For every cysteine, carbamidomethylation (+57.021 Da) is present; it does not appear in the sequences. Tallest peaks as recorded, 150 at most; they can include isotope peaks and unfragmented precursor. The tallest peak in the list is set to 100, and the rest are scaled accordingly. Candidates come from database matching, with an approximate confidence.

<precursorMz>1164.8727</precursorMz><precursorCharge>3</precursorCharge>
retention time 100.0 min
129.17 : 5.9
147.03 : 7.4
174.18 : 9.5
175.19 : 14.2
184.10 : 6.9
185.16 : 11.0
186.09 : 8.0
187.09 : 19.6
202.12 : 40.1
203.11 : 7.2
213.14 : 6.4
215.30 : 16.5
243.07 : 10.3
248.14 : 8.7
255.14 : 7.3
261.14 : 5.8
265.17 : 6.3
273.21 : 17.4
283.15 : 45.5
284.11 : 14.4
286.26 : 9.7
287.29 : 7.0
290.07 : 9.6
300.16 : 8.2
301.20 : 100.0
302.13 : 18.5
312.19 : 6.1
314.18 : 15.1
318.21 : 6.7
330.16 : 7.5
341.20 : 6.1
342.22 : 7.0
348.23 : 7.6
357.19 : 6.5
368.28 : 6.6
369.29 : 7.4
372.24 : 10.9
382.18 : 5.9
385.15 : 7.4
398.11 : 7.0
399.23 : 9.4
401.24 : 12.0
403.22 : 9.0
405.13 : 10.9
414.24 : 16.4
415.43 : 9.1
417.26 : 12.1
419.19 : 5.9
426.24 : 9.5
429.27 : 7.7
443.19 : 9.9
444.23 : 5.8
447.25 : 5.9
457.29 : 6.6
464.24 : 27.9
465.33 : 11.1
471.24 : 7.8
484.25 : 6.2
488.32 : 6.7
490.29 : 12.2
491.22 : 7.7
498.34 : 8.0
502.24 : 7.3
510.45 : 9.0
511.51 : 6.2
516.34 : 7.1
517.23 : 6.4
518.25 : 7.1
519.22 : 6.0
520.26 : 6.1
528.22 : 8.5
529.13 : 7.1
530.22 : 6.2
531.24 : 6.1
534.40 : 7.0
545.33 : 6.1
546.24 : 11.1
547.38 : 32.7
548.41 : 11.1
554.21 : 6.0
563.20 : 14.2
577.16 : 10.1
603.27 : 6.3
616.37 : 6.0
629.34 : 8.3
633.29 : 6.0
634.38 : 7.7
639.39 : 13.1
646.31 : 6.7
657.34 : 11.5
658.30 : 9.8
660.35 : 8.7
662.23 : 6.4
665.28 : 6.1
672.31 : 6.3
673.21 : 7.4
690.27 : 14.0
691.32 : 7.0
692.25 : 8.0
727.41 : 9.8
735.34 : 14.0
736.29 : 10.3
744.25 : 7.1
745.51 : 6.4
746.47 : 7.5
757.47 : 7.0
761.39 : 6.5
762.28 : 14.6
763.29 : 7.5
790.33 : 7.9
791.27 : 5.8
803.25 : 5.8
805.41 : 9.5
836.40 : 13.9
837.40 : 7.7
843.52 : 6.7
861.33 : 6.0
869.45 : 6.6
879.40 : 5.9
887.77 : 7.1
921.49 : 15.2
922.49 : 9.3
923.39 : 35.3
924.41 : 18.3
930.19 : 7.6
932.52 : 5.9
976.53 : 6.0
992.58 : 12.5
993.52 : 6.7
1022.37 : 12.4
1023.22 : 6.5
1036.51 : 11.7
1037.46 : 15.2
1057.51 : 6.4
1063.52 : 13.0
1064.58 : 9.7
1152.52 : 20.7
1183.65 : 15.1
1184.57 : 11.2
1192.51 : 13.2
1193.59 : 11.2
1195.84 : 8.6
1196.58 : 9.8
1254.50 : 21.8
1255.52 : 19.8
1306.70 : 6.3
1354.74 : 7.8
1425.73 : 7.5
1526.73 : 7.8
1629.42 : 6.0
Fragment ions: y1 at 175.19; y4 at 490.29; y5 at 547.38; y6 at 660.35; y7 at 761.39; y8 at 921.49; y9 at 992.58; y10 at 1063.52; y11 at 1192.51; y19++ at 1022.37; y21++ at 1152.52; y22++ at 1195.84; b2 at 202.12; b3 at 301.20; b4 at 414.24; b5 at 471.24; b8 at 861.33; y13-NH3 at 1425.73; b2-H2O at 184.10; b2-NH3 at 185.16; b3-H2O at 283.15; a2 at 174.18; a3 at 273.21; y5 M+1 at 548.41; y8 M+1 at 922.49; y9 M+1 at 993.52; y10 M+1 at 1064.58; y11 M+1 at 1193.59
What it could be: {"NSVIGDDCEISPYSVVEDAHLEAACTIGPFAR": 0.99}
Molecular formula: C149H230N40O53S2
Monoisotopic mass: 3491.5973 Da
Error: -0.3 ppm
Backbone bonds with an ion: 17 of 31
Order taken from the database: N1-S2, D6-C8, E9-I10, P12-Y13, S14-L21, P29-A31

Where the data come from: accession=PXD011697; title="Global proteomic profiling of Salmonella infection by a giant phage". Source organism: Salmonella phage SPN3US. Sample conditions: material: cells; medium: M9CA medium with glucose. enzyme=trypsin. Mass spectrometer used: Orbitrap Fusion Lumos. Fragment masses are of low resolution, good to about 0.5 m/z.